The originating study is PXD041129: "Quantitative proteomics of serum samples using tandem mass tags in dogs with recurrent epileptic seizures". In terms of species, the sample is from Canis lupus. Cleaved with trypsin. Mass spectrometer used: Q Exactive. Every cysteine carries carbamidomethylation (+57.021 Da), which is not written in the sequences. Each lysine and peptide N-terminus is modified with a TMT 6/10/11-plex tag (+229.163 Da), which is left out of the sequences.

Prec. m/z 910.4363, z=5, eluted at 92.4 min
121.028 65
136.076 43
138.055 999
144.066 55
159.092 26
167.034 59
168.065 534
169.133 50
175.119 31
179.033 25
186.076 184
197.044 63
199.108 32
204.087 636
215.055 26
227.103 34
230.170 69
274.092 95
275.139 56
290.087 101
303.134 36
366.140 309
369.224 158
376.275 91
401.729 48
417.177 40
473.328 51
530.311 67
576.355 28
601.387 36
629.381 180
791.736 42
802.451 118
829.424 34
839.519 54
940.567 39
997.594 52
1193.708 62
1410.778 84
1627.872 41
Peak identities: none made
Top hit: unidentified
Observed mass: 4547.145 Da